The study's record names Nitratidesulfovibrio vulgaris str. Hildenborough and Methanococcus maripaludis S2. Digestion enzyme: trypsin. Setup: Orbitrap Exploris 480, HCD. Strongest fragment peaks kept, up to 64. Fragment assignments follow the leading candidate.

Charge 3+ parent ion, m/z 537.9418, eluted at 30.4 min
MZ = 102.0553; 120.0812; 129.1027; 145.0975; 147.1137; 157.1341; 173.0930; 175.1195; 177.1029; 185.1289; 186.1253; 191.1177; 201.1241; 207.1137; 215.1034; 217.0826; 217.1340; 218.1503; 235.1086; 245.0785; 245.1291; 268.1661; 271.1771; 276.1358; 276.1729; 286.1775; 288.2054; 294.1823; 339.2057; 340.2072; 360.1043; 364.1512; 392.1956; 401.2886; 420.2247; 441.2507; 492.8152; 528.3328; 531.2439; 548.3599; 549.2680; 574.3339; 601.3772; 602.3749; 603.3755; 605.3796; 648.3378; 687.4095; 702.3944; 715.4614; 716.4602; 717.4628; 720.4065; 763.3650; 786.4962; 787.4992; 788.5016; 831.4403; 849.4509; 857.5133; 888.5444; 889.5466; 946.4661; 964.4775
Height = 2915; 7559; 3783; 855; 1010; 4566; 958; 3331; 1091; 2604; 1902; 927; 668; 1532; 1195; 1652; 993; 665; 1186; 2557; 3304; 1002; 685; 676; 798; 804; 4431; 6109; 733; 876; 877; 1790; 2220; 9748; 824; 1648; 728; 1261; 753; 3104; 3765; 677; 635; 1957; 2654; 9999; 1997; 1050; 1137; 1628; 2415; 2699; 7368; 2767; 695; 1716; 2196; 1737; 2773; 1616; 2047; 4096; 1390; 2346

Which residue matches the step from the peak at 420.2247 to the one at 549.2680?
gap=129.0433; residue=glutamate (E); residue mass=129.0426

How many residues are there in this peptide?
Its length is 14 residues.

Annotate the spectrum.
- 175.12: y1 +R
- 288.21: y2 +L
- 401.29: y3 +L
- 548.36: y4 +F
- 605.38: y5 +G
- 720.41: y6 +D
- 849.45: y7 +E
- 964.48: y8 +D
- 186.13: b2 +GK
- 420.22: b4 +SF
- 549.27: b5 +E
- 648.34: b6 +V
- 763.37: b7 +D
- 271.18: y2-NH3
- 702.39: y6-H2O
- 831.44: y7-H2O
- 946.47: y8-H2O
- 207.11: internal SF-CO
- 215.10: internal VD
- 217.08: internal DE-CO
- 235.11: internal SF
- 245.08: internal DE
- 360.10: internal DED
- 364.15: internal SFE
- 102.06: imm(E)
- 120.08: imm(F)

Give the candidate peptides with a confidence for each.
1. GKSFEVDEDGFLLR | confident

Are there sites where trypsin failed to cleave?
Yes: after K2 (1 in all).

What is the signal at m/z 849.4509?
The identity of the m/z 849.4509 peak is y7: the last 7 residues (EDGFLLR), charge 1+.